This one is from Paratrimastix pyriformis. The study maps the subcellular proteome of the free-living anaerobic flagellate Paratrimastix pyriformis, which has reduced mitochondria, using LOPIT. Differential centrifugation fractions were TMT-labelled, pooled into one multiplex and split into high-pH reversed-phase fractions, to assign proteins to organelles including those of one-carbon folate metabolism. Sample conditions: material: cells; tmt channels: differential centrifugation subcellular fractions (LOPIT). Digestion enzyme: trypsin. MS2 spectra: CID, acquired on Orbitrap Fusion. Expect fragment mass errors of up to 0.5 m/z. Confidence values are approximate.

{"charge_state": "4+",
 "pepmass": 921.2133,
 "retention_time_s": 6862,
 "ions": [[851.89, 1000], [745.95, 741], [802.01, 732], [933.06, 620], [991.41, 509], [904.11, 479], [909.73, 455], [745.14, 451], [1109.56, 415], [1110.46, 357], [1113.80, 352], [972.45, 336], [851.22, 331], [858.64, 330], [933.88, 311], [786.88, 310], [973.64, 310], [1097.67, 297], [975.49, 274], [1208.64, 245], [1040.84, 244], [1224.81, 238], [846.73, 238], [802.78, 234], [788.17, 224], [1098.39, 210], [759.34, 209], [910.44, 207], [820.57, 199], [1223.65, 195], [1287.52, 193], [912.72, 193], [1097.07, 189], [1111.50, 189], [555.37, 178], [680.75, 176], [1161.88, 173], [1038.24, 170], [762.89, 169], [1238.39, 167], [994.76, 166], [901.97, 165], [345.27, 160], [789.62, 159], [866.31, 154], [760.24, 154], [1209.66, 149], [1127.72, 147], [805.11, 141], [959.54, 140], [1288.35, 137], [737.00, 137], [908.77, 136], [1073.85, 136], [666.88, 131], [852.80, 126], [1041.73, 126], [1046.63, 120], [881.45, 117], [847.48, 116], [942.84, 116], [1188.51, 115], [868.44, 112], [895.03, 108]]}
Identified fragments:
y6	759.34
y7	858.64
y8	972.45
y9	1109.56
y10	1208.64
y17++	909.73
y18++	991.41
y19++	1040.84
y20++	1097.07
y21++	1161.88
y22+++	820.57
b1	345.27
b5	881.45
b8	1223.65
b11++	802.01
b13++	933.06
b15++	1038.24
b16++	1073.85
b19++	1188.51
b22+++	904.11
b24+++	975.49
b12++ or y16-H2O++	851.89
b21++ or y23++	1287.52
y9 iso1	1110.46
y10 iso1	1209.66
Rank 1: [TMT6plex]-N[Deamidated]NVC[Carbamidomethyl]YLNDHEIVYPIAGTAVVHNVVNNEQR (likely, 65%); or [TMT6plex]-NN[Deamidated]VC[Carbamidomethyl]YLNDHEIVYPIAGTAVVHNVVNNEQR (long shot, 30%)
Protein's organism: Paratrimastix pyriformis | Precursor neutral mass: 3680.824 Da